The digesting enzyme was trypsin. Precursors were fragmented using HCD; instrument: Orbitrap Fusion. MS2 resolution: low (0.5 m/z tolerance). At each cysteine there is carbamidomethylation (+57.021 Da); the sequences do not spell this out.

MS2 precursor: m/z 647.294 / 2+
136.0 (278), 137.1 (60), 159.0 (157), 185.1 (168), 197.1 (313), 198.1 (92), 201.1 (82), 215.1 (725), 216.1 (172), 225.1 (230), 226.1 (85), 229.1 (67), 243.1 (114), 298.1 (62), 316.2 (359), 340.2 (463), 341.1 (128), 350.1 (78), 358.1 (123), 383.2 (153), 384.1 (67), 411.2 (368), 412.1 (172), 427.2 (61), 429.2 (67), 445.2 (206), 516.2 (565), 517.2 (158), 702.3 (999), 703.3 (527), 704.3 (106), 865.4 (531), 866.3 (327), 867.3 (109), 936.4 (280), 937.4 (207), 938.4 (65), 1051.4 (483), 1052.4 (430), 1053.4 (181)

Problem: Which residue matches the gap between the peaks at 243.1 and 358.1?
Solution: With a residue mass of 115.0, aspartate (D) matches the gap of 115.0.

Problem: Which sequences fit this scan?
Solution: ELDAYWAEMR[Label:13C(6)15N(4)], probability 0.99

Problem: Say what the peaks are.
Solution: immonium Y 136.0; immonium W 159.0; y1+ 185.1; a2+ 215.1; b2-H2O+ 225.1; b2+ 243.1; y2-H2O+ 298.1; y2+ 316.2; b3-H2O+ 340.2; b3+ 358.1; b4-H2O+ 411.2; y3-H2O+ 427.2; b4+ 429.2; y3+ 445.2; y4+ 516.2; y4+ isotope 517.2; y5+ 702.3; y5+ isotope 703.3; y6+ 865.4; y6+ isotope 866.3; y7+ 936.4; y7+ isotope 937.4; y8+ 1051.4